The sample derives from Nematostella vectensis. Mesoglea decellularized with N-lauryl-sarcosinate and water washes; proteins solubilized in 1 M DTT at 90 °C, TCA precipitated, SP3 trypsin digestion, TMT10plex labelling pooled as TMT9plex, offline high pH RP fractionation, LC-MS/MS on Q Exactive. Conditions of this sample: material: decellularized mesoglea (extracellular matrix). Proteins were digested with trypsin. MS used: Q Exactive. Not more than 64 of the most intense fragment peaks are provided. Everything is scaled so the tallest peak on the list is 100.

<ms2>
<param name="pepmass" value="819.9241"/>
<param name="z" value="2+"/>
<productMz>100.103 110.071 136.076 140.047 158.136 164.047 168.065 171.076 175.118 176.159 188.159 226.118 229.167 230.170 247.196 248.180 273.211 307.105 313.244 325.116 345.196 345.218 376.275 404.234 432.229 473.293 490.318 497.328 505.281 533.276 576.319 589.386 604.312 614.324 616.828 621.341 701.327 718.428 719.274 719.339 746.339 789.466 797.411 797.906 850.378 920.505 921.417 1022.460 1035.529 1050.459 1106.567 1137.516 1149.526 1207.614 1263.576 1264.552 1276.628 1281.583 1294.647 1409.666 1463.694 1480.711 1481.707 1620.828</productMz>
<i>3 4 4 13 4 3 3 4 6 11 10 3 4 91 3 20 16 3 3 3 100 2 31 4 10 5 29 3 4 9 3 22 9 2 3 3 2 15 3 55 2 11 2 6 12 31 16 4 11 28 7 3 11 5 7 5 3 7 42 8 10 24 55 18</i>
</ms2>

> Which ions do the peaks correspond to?
345.196  b1
230.170  intact tag
719.339  b5
1294.647  y10
920.505  y6
376.275  y1
490.318  y2
1050.459  b8
589.386  y3
921.417  b7
718.428  y4
850.378  b6
1149.526  b9
789.466  y5
1035.529  y7
432.229  b2
604.312  b4
533.276  b3
1106.567  y8
1263.576  b10
473.293  y2-NH3
1207.614  y9
505.281  a3
1022.460  a8
404.234  a2
576.319  a4
1276.628  y10-H2O
701.327  b5-H2O

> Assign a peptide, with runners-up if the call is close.
[TMT6plex]-DSTADMAEVNK[TMT6plex], 99%

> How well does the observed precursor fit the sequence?
We calculate m/z 819.9241, so the error is 0.0 ppm.

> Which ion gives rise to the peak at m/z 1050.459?
It is b8 at m/z 1050.459: the first 8 residues (DSTADMAE), charge 1+.